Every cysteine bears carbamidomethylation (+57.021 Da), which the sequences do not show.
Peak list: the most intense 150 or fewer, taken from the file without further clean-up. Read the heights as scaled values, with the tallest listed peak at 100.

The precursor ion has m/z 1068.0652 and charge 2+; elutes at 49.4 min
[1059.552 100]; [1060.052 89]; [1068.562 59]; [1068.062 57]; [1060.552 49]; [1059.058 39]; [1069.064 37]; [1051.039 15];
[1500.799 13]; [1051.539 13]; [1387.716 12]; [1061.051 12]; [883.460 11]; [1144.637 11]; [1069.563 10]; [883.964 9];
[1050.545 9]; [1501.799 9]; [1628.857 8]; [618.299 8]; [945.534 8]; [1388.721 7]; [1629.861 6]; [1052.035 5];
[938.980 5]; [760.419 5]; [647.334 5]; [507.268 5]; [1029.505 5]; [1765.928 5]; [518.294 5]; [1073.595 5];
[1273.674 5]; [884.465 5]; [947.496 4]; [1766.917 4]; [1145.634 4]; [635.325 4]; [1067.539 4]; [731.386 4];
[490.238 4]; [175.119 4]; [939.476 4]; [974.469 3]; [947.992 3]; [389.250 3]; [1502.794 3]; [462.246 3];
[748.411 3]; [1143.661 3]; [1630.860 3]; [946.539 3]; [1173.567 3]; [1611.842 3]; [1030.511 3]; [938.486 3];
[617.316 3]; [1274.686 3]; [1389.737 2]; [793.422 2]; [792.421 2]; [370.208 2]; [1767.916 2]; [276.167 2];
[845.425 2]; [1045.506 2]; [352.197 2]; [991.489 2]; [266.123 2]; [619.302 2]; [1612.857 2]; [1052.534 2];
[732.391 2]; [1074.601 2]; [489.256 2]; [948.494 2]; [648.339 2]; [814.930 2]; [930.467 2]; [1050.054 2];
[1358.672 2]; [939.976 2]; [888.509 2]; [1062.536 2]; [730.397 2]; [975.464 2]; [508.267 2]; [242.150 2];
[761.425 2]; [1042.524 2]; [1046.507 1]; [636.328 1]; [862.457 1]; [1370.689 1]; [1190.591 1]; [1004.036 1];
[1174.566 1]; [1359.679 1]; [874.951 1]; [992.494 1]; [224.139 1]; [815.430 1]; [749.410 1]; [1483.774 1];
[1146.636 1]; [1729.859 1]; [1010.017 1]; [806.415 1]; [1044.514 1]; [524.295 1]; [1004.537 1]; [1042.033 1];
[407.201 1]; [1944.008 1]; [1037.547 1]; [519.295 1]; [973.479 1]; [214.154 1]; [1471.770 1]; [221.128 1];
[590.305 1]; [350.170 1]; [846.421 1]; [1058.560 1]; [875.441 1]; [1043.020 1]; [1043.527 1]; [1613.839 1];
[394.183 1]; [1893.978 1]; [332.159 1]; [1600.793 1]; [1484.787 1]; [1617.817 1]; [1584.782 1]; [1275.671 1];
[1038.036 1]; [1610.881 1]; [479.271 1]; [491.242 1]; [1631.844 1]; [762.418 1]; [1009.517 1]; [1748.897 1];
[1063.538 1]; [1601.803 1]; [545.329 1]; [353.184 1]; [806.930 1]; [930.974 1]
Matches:
  QLQHQLNEAQGKIEELTR | 99%
Chemical formula: C90H151N29O31
Calculated monoisotopic mass: 2134.1131 Da
Error: +1.3 ppm
Share of listed intensity explained: 89%
Backbone bonds with an ion: 17 of 17
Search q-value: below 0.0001
Measured neutral mass: 2134.116 Da
Explained peaks: 175.119 is y1+, 214.154 is a2+, 224.139 is b2-H2O+, 242.150 is b2+, 266.123 is int. QH, 276.167 is y2+, 352.197 is b3-H2O+, 353.184 is b3-NH3+, 370.208 is b3+, 389.250 is y3+, 394.183 is int. QHQ, 479.271 is a4+, 489.256 is b4-H2O+, 490.238 is b4-NH3+, 491.242 is b4-NH3+ M+1, 507.268 is b4+, 508.267 is b4+ M+1, 518.294 is y4+, 519.295 is y4+ M+1, 617.316 is b5-H2O+, 618.299 is b5-NH3+, 619.302 is b5-NH3+ M+1, 635.325 is b5+, 636.328 is b5+ M+1, 647.334 is y5+, 648.339 is y5+ M+1, 730.397 is b6-H2O+, 731.386 is b6-NH3+, 732.391 is b6-NH3+ M+1, 748.411 is b6+, 749.410 is b6+ M+1, 760.419 is y6+, 761.425 is y6+ M+1, 806.415 is y14-NH3++, 814.930 is y14++, 815.430 is y14++ M+1, 845.425 is b7-NH3+, 846.421 is b7-NH3+ M+1, 862.457 is b7+, 874.951 is y15-NH3++, 883.460 is y15++, 883.964 is y15++ M+1, 884.465 is y15++ M+2, 888.509 is y7+, 938.486 is y16-H2O++, 938.980 is y16-NH3++, 939.476 is y16-NH3++ M+1, 939.976 is y16-NH3++ M+2, 945.534 is y8+, 946.539 is y8+ M+1, 947.496 is y16++, 947.992 is y16++ M+1, 948.494 is y16++ M+2, 973.479 is b8-H2O+, 974.469 is b8-NH3+, 975.464 is b8-NH3+ M+1, 991.489 is b8+, 992.494 is b8+ M+1, 1004.036 is y17++, 1004.537 is y17++ M+1, 1044.514 is b9-H2O+, 1045.506 is b9-NH3+, 1046.507 is b9-NH3+ M+1, 1059.058 is precursor-H2O++, 1059.552 is precursor-NH3++, 1060.052 is precursor-NH3++ M+1, 1060.552 is precursor-NH3++ M+2, 1061.051 is precursor-NH3++ M+3, 1062.536 is b9+, 1063.538 is b9+ M+1, 1068.062 is precursor++, 1068.562 is precursor++ M+1, 1069.064 is precursor++ M+2, 1069.563 is precursor++ M+3, 1073.595 is y9+, 1074.601 is y9+ M+1, 1144.637 is y10+, 1145.634 is y10+ M+1, 1146.636 is y10+ M+2, 1173.567 is b10-NH3+, 1174.566 is b10-NH3+ M+1, 1190.591 is b10+, 1273.674 is y11+, 1274.686 is y11+ M+1, 1358.672 is b12-NH3+, 1359.679 is b12-NH3+ M+1, 1370.689 is y12-NH3+, 1387.716 is y12+, 1388.721 is y12+ M+1, 1471.770 is b13-NH3+, 1483.774 is y13-NH3+, 1484.787 is y13-NH3+ M+1, 1500.799 is y13+, 1501.799 is y13+ M+1, 1502.794 is y13+ M+2, 1600.793 is b14-NH3+, 1601.803 is b14-NH3+ M+1, 1611.842 is y14-NH3+, 1612.857 is y14-NH3+ M+1, 1617.817 is b14+, 1628.857 is y14+, 1629.861 is y14+ M+1, 1630.860 is y14+ M+2, 1729.859 is b15-NH3+, 1748.897 is y15-NH3+, 1765.928 is y15+, 1766.917 is y15+ M+1, 1767.916 is y15+ M+2, 1893.978 is y16+

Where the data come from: The biological material was derived from Nasonia vitripennis. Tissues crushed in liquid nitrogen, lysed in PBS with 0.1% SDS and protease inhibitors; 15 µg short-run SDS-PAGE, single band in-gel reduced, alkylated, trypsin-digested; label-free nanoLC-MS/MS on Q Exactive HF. The digestion used trypsin. Instrument: Q Exactive HF.